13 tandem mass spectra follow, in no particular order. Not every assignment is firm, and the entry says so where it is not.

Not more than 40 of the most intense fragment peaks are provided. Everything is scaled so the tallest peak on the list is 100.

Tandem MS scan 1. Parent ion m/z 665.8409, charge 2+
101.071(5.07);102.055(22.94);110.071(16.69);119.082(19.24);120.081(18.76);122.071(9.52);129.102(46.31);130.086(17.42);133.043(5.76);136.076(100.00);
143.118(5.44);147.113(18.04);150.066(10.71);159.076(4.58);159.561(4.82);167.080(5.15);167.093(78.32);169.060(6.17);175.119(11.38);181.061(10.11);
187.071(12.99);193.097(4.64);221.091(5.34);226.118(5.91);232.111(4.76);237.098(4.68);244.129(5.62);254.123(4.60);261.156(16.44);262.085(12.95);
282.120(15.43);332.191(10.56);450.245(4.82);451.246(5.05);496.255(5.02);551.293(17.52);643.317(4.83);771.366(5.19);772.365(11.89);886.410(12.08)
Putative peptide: H(cam)STIFENLANK
Probability correct: 40%
Not ruled out: (cam)-HSTIFENLANK (30%)
Same sequence; the site is what is uncertain.
Fragment annotation for the leading candidate:
101.071(5.07) <unknown>;102.055(22.94) <imm(E)>;110.071(16.69) <imm(H)>;119.082(19.24) <unknown>;120.081(18.76) <imm(F)>;122.071(9.52) <unknown>;129.102(46.31) <y1-H2O>;130.086(17.42) <y1-NH3>;133.043(5.76) <unknown>;136.076(100.00) <unknown>;
143.118(5.44) <unknown>;147.113(18.04) <y1>;150.066(10.71) <unknown>;159.076(4.58) <unknown>;159.561(4.82) <unknown>;167.080(5.15) <unknown>;167.093(78.32) <a1>;169.060(6.17) <unknown>;175.119(11.38) <unknown>;181.061(10.11) <unknown>;
187.071(12.99) <unknown>;193.097(4.64) <unknown>;221.091(5.34) <unknown>;226.118(5.91) <unknown>;232.111(4.76) <unknown>;237.098(4.68) <unknown>;244.129(5.62) <y2-NH3>;254.123(4.60) <a2>;261.156(16.44) <y2>;262.085(12.95) <unknown>;
282.120(15.43) <b2>;332.191(10.56) <y3>;450.245(4.82) <unknown>;451.246(5.05) <unknown>;496.255(5.02) <b4>;551.293(17.52) <unknown>;643.317(4.83) <b5>;771.366(5.19) <unknown>;772.365(11.89) <b6>;886.410(12.08) <b7>

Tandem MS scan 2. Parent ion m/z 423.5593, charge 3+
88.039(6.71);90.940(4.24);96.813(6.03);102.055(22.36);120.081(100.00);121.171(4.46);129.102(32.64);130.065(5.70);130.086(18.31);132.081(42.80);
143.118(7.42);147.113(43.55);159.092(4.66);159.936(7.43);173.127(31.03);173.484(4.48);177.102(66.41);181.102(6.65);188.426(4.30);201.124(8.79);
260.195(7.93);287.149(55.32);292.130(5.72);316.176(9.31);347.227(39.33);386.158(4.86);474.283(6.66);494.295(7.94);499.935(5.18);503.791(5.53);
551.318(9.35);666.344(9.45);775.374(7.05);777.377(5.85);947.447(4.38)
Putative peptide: (cam)-FRIEDGFSLK
Probability correct: 70%
Not ruled out: none
Fragment annotation:
88.039(6.71) <imm(D)>;90.940(4.24) <unknown>;96.813(6.03) <unknown>;102.055(22.36) <imm(E)>;120.081(100.00) <imm(F)>;121.171(4.46) <unknown>;129.102(32.64) <y1-H2O>;130.065(5.70) <unknown>;130.086(18.31) <y1-NH3>;132.081(42.80) <unknown>;
143.118(7.42) <unknown>;147.113(43.55) <y1>;159.092(4.66) <unknown>;159.936(7.43) <unknown>;173.127(31.03) <int. SL-CO>;173.484(4.48) <unknown>;177.102(66.41) <a1>;181.102(6.65) <b2++>;188.426(4.30) <unknown>;201.124(8.79) <int. SL>;
260.195(7.93) <y2>;287.149(55.32) <unknown>;292.130(5.72) <int. GFS>;316.176(9.31) <unknown>;347.227(39.33) <y3>;386.158(4.86) <unknown>;474.283(6.66) <b3>;494.295(7.94) <y4>;499.935(5.18) <unknown>;503.791(5.53) <unknown>;
551.318(9.35) <y5>;666.344(9.45) <y6>;775.374(7.05) <b6>;777.377(5.85) <y7-H2O>;947.447(4.38) <unknown>

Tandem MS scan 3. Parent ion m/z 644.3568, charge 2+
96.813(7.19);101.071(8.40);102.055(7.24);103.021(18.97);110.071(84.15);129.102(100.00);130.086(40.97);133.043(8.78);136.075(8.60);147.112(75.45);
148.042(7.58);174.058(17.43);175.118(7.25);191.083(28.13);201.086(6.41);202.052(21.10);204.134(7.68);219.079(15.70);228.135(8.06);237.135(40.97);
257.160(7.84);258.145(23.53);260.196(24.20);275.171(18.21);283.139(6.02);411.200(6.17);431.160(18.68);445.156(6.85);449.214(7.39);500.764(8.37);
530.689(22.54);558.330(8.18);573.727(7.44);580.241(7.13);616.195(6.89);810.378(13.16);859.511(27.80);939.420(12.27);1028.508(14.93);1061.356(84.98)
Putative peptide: D(cam)KQHFTTLIK
Probability correct: 30%
Not ruled out: (cam)-DKQHFTTLIK (5%)
Same sequence; the site is what is uncertain.
Fragment annotation for the leading candidate:
96.813(7.19) <unknown>;101.071(8.40) <imm(Q)>;102.055(7.24) <unknown>;103.021(18.97) <unknown>;110.071(84.15) <imm(H)>;129.102(100.00) <y1-H2O>;130.086(40.97) <y1-NH3>;133.043(8.78) <unknown>;136.075(8.60) <unknown>;147.112(75.45) <y1>;
148.042(7.58) <unknown>;174.058(17.43) <unknown>;175.118(7.25) <unknown>;191.083(28.13) <unknown>;201.086(6.41) <unknown>;202.052(21.10) <unknown>;204.134(7.68) <unknown>;219.079(15.70) <unknown>;228.135(8.06) <unknown>;237.135(40.97) <unknown>;
257.160(7.84) <unknown>;258.145(23.53) <unknown>;260.196(24.20) <y2>;275.171(18.21) <unknown>;283.139(6.02) <b2-H2O>;411.200(6.17) <b3-H2O>;431.160(18.68) <unknown>;445.156(6.85) <unknown>;449.214(7.39) <b7-H2O++>;500.764(8.37) <unknown>;
530.689(22.54) <unknown>;558.330(8.18) <y9++>;573.727(7.44) <unknown>;580.241(7.13) <unknown>;616.195(6.89) <unknown>;810.378(13.16) <unknown>;859.511(27.80) <y7>;939.420(12.27) <unknown>;1028.508(14.93) <b8>;1061.356(84.98) <unknown>

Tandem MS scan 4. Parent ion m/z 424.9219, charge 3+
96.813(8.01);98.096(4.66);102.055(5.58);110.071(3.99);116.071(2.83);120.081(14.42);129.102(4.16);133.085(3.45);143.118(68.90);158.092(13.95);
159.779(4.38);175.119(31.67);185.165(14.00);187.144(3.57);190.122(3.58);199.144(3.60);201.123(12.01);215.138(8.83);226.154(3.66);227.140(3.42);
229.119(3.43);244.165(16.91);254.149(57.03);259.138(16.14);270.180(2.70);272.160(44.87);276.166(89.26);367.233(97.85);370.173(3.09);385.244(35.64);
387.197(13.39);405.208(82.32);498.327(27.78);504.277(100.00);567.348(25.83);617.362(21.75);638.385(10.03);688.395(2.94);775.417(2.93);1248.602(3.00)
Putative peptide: (cam)-ITLLSALVETR
Probability correct: 75%
Not ruled out: none
Fragment annotation:
96.813(8.01) <unknown>;98.096(4.66) <unknown>;102.055(5.58) <imm(E)>;110.071(3.99) <unknown>;116.071(2.83) <unknown>;120.081(14.42) <unknown>;129.102(4.16) <unknown>;133.085(3.45) <unknown>;143.118(68.90) <a1>;158.092(13.95) <y1-NH3>;
159.779(4.38) <unknown>;175.119(31.67) <y1>;185.165(14.00) <unknown>;187.144(3.57) <int. TL-CO>;190.122(3.58) <unknown>;199.144(3.60) <unknown>;201.123(12.01) <int. LS>;215.138(8.83) <int. TL>;226.154(3.66) <unknown>;227.140(3.42) <unknown>;
229.119(3.43) <int. VE>;244.165(16.91) <a2>;254.149(57.03) <b2-H2O>;259.138(16.14) <y2-NH3>;270.180(2.70) <unknown>;272.160(44.87) <b2>;276.166(89.26) <y2>;367.233(97.85) <b3-H2O>;370.173(3.09) <unknown>;385.244(35.64) <b3>;
387.197(13.39) <y3-H2O>;405.208(82.32) <y3>;498.327(27.78) <b4>;504.277(100.00) <y4>;567.348(25.83) <b5-H2O>;617.362(21.75) <y5>;638.385(10.03) <b6-H2O>;688.395(2.94) <y6>;775.417(2.93) <unknown>;1248.602(3.00) <unknown>

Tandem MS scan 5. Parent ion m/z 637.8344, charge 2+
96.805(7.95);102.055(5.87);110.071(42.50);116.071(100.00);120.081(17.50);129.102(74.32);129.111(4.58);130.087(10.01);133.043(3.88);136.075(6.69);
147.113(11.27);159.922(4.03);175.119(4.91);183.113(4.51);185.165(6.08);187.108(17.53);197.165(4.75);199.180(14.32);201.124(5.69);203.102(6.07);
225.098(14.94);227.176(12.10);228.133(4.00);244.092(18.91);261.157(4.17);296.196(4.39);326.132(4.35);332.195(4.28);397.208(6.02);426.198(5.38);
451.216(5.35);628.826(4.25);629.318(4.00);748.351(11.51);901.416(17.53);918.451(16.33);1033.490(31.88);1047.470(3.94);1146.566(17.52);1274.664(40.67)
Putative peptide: KLDH(ox)ATDRFR
Probability correct: 35%
Not ruled out: none
Fragment annotation:
96.805(7.95) <unknown>;102.055(5.87) <unknown>;110.071(42.50) <imm(H)>;116.071(100.00) <unknown>;120.081(17.50) <imm(F)>;129.102(74.32) <unknown>;129.111(4.58) <unknown>;130.087(10.01) <unknown>;133.043(3.88) <unknown>;136.075(6.69) <unknown>;
147.113(11.27) <unknown>;159.922(4.03) <unknown>;175.119(4.91) <y1>;183.113(4.51) <unknown>;185.165(6.08) <unknown>;187.108(17.53) <unknown>;197.165(4.75) <unknown>;199.180(14.32) <unknown>;201.124(5.69) <unknown>;203.102(6.07) <unknown>;
225.098(14.94) <unknown>;227.176(12.10) <unknown>;228.133(4.00) <unknown>;244.092(18.91) <unknown>;261.157(4.17) <unknown>;296.196(4.39) <unknown>;326.132(4.35) <unknown>;332.195(4.28) <unknown>;397.208(6.02) <unknown>;426.198(5.38) <unknown>;
451.216(5.35) <y7-NH3++>;628.826(4.25) <prec-H2O++>;629.318(4.00) <prec-NH3++>;748.351(11.51) <unknown>;901.416(17.53) <y7-NH3>;918.451(16.33) <y7>;1033.490(31.88) <y8>;1047.470(3.94) <unknown>;1146.566(17.52) <y9>;1274.664(40.67) <prec>

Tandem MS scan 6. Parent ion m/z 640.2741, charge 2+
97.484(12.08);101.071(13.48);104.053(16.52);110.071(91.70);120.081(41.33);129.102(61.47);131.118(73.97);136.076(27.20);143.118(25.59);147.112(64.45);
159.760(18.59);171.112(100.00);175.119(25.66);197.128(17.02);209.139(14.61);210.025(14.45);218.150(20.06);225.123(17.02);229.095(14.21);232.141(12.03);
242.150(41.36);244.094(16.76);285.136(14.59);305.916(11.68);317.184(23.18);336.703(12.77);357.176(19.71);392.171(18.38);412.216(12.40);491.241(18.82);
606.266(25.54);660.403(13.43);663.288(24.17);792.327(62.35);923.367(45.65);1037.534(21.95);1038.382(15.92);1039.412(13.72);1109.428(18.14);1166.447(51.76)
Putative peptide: LGADMED(cam)VC(cam)GR
Probability correct: 40%
Not ruled out: LGADME(cam)DVC(cam)GR (35%)
Same sequence; the site is what is uncertain.
Fragment annotation for the leading candidate:
97.484(12.08) <unknown>;101.071(13.48) <unknown>;104.053(16.52) <imm(M)>;110.071(91.70) <unknown>;120.081(41.33) <unknown>;129.102(61.47) <unknown>;131.118(73.97) <unknown>;136.076(27.20) <unknown>;143.118(25.59) <a2>;147.112(64.45) <unknown>;
159.760(18.59) <unknown>;171.112(100.00) <b2>;175.119(25.66) <y1>;197.128(17.02) <unknown>;209.139(14.61) <unknown>;210.025(14.45) <unknown>;218.150(20.06) <unknown>;225.123(17.02) <unknown>;229.095(14.21) <unknown>;232.141(12.03) <y2>;
242.150(41.36) <b3>;244.094(16.76) <int. GAD>;285.136(14.59) <unknown>;305.916(11.68) <unknown>;317.184(23.18) <unknown>;336.703(12.77) <unknown>;357.176(19.71) <b4>;392.171(18.38) <y3>;412.216(12.40) <unknown>;491.241(18.82) <y4>;
606.266(25.54) <unknown>;660.403(13.43) <unknown>;663.288(24.17) <y5>;792.327(62.35) <y6>;923.367(45.65) <y7>;1037.534(21.95) <unknown>;1038.382(15.92) <y8>;1039.412(13.72) <unknown>;1109.428(18.14) <y9>;1166.447(51.76) <y10>

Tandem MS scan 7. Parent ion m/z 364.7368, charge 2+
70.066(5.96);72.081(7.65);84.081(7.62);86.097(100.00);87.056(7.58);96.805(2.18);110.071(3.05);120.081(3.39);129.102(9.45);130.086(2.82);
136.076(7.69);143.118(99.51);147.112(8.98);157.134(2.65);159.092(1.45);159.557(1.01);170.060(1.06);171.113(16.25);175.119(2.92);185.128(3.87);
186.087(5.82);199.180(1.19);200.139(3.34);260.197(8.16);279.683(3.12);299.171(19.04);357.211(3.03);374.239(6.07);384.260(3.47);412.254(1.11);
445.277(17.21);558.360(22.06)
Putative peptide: GLLANLK
Probability correct: 99%
Not ruled out: none
Chemical formula: C33H61N9O9 | Mass error: -0.2 ppm | Matched intensity: 89% | Bonds covered: 5 of 6
Fragment annotation:
70.066(5.96) <unknown>;72.081(7.65) <unknown>;84.081(7.62) <imm(K-NH3)>;86.097(100.00) <imm(L/I)>;87.056(7.58) <imm(N)>;96.805(2.18) <unknown>;110.071(3.05) <unknown>;120.081(3.39) <unknown>;129.102(9.45) <y1-H2O>;130.086(2.82) <y1-NH3>;
136.076(7.69) <unknown>;143.118(99.51) <a2>;147.112(8.98) <y1>;157.134(2.65) <int. LA-CO>;159.092(1.45) <unknown>;159.557(1.01) <unknown>;170.060(1.06) <unknown>;171.113(16.25) <b2>;175.119(2.92) <unknown>;185.128(3.87) <int. LA>;
186.087(5.82) <int. AN>;199.180(1.19) <unknown>;200.139(3.34) <unknown>;260.197(8.16) <y2>;279.683(3.12) <y5++>;299.171(19.04) <int. LAN>;357.211(3.03) <y3-NH3>;374.239(6.07) <y3>;384.260(3.47) <unknown>;412.254(1.11) <int. LLAN>;
445.277(17.21) <y4>;558.360(22.06) <y5>

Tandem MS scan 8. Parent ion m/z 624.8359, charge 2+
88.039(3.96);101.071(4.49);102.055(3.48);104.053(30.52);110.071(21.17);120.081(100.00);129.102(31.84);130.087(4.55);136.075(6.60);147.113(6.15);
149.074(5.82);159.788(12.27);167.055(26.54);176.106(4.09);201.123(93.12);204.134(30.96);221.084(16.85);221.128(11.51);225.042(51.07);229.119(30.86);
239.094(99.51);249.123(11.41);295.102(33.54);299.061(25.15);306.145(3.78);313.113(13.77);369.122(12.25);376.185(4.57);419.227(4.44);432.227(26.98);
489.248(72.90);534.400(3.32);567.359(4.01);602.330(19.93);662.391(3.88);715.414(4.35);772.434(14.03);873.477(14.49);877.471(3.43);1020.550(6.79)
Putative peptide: DIFTGLIGPM(cam)K
Probability correct: 75%
Not ruled out: none
Fragment annotation:
88.039(3.96) <a1>;101.071(4.49) <unknown>;102.055(3.48) <unknown>;104.053(30.52) <imm(M)>;110.071(21.17) <unknown>;120.081(100.00) <imm(F)>;129.102(31.84) <y1-H2O>;130.087(4.55) <y1-NH3>;136.075(6.60) <unknown>;147.113(6.15) <y1>;
149.074(5.82) <unknown>;159.788(12.27) <unknown>;167.055(26.54) <unknown>;176.106(4.09) <unknown>;201.123(93.12) <a2>;204.134(30.96) <unknown>;221.084(16.85) <unknown>;221.128(11.51) <int. FT-CO>;225.042(51.07) <unknown>;229.119(30.86) <b2>;
239.094(99.51) <unknown>;249.123(11.41) <int. FT>;295.102(33.54) <unknown>;299.061(25.15) <unknown>;306.145(3.78) <int. FTG>;313.113(13.77) <unknown>;369.122(12.25) <unknown>;376.185(4.57) <b3>;419.227(4.44) <int. IFTG>;432.227(26.98) <y3>;
489.248(72.90) <y4>;534.400(3.32) <unknown>;567.359(4.01) <unknown>;602.330(19.93) <y5>;662.391(3.88) <unknown>;715.414(4.35) <y6>;772.434(14.03) <y7>;873.477(14.49) <y8>;877.471(3.43) <unknown>;1020.550(6.79) <y9>

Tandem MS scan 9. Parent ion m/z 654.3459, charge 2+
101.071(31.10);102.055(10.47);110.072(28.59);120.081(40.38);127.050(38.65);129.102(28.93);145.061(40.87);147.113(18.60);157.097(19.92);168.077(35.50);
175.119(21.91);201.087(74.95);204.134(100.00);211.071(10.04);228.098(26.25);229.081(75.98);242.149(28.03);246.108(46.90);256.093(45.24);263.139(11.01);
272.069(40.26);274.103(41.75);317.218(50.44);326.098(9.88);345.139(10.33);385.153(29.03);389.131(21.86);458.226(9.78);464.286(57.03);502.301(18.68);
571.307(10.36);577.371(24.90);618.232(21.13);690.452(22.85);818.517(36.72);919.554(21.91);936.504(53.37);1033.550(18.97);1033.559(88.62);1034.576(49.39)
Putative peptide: (cam)-DTDTGALLFIGK
Probability correct: 50%
Not ruled out: D(cam)TDTGALLFIGK (25%)
Same sequence; the site is what is uncertain.
Fragment annotation for the leading candidate:
101.071(31.10) <unknown>;102.055(10.47) <unknown>;110.072(28.59) <unknown>;120.081(40.38) <imm(F)>;127.050(38.65) <unknown>;129.102(28.93) <y1-H2O>;145.061(40.87) <a1>;147.113(18.60) <y1>;157.097(19.92) <unknown>;168.077(35.50) <unknown>;
175.119(21.91) <unknown>;201.087(74.95) <unknown>;204.134(100.00) <y2>;211.071(10.04) <unknown>;228.098(26.25) <unknown>;229.081(75.98) <unknown>;242.149(28.03) <int. GAL>;246.108(46.90) <a2>;256.093(45.24) <b2-H2O>;263.139(11.01) <unknown>;
272.069(40.26) <unknown>;274.103(41.75) <b2>;317.218(50.44) <y3>;326.098(9.88) <unknown>;345.139(10.33) <int. DTGA>;385.153(29.03) <unknown>;389.131(21.86) <b3>;458.226(9.78) <unknown>;464.286(57.03) <y4>;502.301(18.68) <unknown>;
571.307(10.36) <unknown>;577.371(24.90) <y5>;618.232(21.13) <b6>;690.452(22.85) <y6>;818.517(36.72) <y8>;919.554(21.91) <y9>;936.504(53.37) <unknown>;1033.550(18.97) <unknown>;1033.559(88.62) <unknown>;1034.576(49.39) <y10>

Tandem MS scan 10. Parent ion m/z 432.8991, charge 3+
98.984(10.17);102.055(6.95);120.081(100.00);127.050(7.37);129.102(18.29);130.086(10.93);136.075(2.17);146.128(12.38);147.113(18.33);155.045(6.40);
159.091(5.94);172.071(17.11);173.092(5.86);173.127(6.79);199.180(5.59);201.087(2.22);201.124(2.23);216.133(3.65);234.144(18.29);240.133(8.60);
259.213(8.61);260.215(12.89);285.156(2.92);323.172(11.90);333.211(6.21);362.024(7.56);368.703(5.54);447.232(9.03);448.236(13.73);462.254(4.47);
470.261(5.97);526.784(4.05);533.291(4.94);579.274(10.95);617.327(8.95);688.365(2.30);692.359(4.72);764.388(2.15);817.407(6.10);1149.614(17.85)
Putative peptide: TKPLM(ox)TEFSVK
Probability correct: 30%
Not ruled out: TKP(ox)LMTEFSVK (5%)
Same sequence; the site is what is uncertain.
Fragment annotation for the leading candidate:
98.984(10.17) <unknown>;102.055(6.95) <imm(E)>;120.081(100.00) <imm(F)>;127.050(7.37) <unknown>;129.102(18.29) <y1-H2O>;130.086(10.93) <y1-NH3>;136.075(2.17) <unknown>;146.128(12.38) <unknown>;147.113(18.33) <y1>;155.045(6.40) <unknown>;
159.091(5.94) <unknown>;172.071(17.11) <unknown>;173.092(5.86) <unknown>;173.127(6.79) <unknown>;199.180(5.59) <unknown>;201.087(2.22) <unknown>;201.124(2.23) <unknown>;216.133(3.65) <unknown>;234.144(18.29) <unknown>;240.133(8.60) <unknown>;
259.213(8.61) <unknown>;260.215(12.89) <unknown>;285.156(2.92) <b5-H2O++>;323.172(11.90) <unknown>;333.211(6.21) <y3>;362.024(7.56) <unknown>;368.703(5.54) <unknown>;447.232(9.03) <unknown>;448.236(13.73) <unknown>;462.254(4.47) <unknown>;
470.261(5.97) <unknown>;526.784(4.05) <unknown>;533.291(4.94) <unknown>;579.274(10.95) <unknown>;617.327(8.95) <unknown>;688.365(2.30) <b6>;692.359(4.72) <y6-H2O>;764.388(2.15) <unknown>;817.407(6.10) <b7>;1149.614(17.85) <unknown>

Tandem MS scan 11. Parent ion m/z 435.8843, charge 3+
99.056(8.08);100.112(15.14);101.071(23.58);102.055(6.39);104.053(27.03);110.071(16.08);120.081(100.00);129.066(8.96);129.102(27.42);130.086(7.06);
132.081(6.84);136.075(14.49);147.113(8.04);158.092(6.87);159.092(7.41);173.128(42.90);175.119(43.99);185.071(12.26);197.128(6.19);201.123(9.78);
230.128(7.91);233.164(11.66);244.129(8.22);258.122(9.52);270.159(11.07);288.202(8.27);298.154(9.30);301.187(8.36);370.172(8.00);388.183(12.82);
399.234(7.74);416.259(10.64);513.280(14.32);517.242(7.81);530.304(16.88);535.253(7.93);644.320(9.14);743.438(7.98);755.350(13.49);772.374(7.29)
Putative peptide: no peptide assigned

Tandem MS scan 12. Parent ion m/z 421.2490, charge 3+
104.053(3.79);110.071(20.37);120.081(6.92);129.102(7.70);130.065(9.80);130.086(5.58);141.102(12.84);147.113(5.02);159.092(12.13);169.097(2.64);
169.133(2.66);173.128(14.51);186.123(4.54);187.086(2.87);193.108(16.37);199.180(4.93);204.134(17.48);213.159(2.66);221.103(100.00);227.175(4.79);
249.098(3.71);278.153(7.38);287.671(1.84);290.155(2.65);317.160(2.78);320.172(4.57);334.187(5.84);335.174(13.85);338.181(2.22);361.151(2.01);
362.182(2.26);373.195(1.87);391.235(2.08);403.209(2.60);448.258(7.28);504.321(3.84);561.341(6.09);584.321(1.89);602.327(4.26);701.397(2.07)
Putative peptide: KLSSWVLLM(cam)K
Probability correct: 70%
Not ruled out: KLSSWVLLMK(cam) (5%)
Same sequence; the site is what is uncertain.
Fragment annotation for the leading candidate:
104.053(3.79) <imm(M)>;110.071(20.37) <unknown>;120.081(6.92) <unknown>;129.102(7.70) <y1-H2O>;130.065(9.80) <unknown>;130.086(5.58) <y1-NH3>;141.102(12.84) <unknown>;147.113(5.02) <y1>;159.092(12.13) <imm(W)>;169.097(2.64) <unknown>;
169.133(2.66) <unknown>;173.128(14.51) <unknown>;186.123(4.54) <unknown>;187.086(2.87) <unknown>;193.108(16.37) <unknown>;199.180(4.93) <unknown>;204.134(17.48) <unknown>;213.159(2.66) <unknown>;221.103(100.00) <unknown>;227.175(4.79) <unknown>;
249.098(3.71) <unknown>;278.153(7.38) <unknown>;287.671(1.84) <unknown>;290.155(2.65) <unknown>;317.160(2.78) <unknown>;320.172(4.57) <unknown>;334.187(5.84) <unknown>;335.174(13.85) <y2>;338.181(2.22) <unknown>;361.151(2.01) <unknown>;
362.182(2.26) <unknown>;373.195(1.87) <unknown>;391.235(2.08) <unknown>;403.209(2.60) <unknown>;448.258(7.28) <y3>;504.321(3.84) <unknown>;561.341(6.09) <y4>;584.321(1.89) <b5-H2O>;602.327(4.26) <b5>;701.397(2.07) <b6>

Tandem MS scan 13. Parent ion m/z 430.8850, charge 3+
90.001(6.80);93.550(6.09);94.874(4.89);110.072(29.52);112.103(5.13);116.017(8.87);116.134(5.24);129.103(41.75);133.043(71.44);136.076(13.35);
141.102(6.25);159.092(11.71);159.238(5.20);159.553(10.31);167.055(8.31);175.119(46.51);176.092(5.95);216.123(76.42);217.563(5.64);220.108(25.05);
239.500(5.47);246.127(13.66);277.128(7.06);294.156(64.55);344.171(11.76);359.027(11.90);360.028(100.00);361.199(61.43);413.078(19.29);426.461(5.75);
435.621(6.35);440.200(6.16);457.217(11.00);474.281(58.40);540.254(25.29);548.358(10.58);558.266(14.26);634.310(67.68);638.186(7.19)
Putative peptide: VH(cam)YTVC(cam)IWR
Probability correct: 40%
Not ruled out: (cam)-VHYTVC(cam)IWR (35%)
Same sequence; the site is what is uncertain.
Fragment annotation for the leading candidate:
90.001(6.80) <unknown>;93.550(6.09) <unknown>;94.874(4.89) <unknown>;110.072(29.52) <imm(H)>;112.103(5.13) <unknown>;116.017(8.87) <unknown>;116.134(5.24) <unknown>;129.103(41.75) <unknown>;133.043(71.44) <imm(C(cam))>;136.076(13.35) <imm(Y)>;
141.102(6.25) <unknown>;159.092(11.71) <imm(W)>;159.238(5.20) <unknown>;159.553(10.31) <unknown>;167.055(8.31) <unknown>;175.119(46.51) <y1>;176.092(5.95) <unknown>;216.123(76.42) <unknown>;217.563(5.64) <unknown>;220.108(25.05) <b3-H2O++>;
239.500(5.47) <unknown>;246.127(13.66) <unknown>;277.128(7.06) <unknown>;294.156(64.55) <b2>;344.171(11.76) <y2-NH3>;359.027(11.90) <unknown>;360.028(100.00) <unknown>;361.199(61.43) <y2>;413.078(19.29) <unknown>;426.461(5.75) <unknown>;
435.621(6.35) <unknown>;440.200(6.16) <unknown>;457.217(11.00) <b3>;474.281(58.40) <y3>;540.254(25.29) <b4-H2O>;548.358(10.58) <unknown>;558.266(14.26) <b4>;634.310(67.68) <y4>;638.186(7.19) <unknown>

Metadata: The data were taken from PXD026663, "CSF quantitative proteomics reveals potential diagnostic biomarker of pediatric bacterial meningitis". The sample under study is from Homo sapiens. Protease: trypsin. Run on Q Exactive. Fragment peaks have been charge-reduced to 1+ wherever their charge could be determined.